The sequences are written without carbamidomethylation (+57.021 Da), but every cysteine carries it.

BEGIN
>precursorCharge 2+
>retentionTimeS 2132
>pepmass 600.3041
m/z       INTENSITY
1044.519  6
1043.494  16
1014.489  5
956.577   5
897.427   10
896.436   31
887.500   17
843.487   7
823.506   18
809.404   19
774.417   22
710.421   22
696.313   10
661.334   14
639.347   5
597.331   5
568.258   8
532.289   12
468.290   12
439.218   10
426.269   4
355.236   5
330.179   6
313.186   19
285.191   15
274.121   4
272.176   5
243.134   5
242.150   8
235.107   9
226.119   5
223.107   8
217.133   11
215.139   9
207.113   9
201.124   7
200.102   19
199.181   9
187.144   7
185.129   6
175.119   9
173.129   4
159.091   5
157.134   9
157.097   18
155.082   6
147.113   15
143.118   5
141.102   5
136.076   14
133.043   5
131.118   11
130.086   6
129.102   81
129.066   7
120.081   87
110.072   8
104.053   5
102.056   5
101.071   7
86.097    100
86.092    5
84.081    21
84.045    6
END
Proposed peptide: GVFSLQEYEK
Confidence in the match: 0.99
Not ruled out: none
Molecular formula: C55H82N12O18; Monoisotopic mass: 1198.5870 Da; Precursor mass error: +5.5 ppm; Share of listed intensity explained: 57%; Bonds covered: 7 of 9; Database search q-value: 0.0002; Source protein: CRISPR-associated endoribonuclease Cas6 (cas6, B0M919); Position in protein: 166-175; Protein's organism: Anaerostipes caccae; Observed mass: 1198.594 Da
Fragment assignments:
84.045  imm. E-H2O
84.081  imm. K-NH3
86.097  imm. L/I
101.071  imm. Q
102.056  imm. E
120.081  imm. F
129.102  a2
130.086  y1-NH3
136.076  imm. Y
147.113  y1
157.097  b2
173.129  int. SL-CO
201.124  int. SL
207.113  int. FS-CO
235.107  int. FS
242.150  int. LQ
439.218  y3
568.258  y4
696.313  y5
809.404  y6
896.436  y7
1043.494  y8

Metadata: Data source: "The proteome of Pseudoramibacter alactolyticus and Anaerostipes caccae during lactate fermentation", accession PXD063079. The study's record names Anaerostipes caccae and Pseudoramibacter alactolyticus. Conditions of this sample: material: cells; time: mid-exponential phase. The protein sample was treated with trypsin for digestion. Mass spectrometer Q Exactive, fragmentation HCD.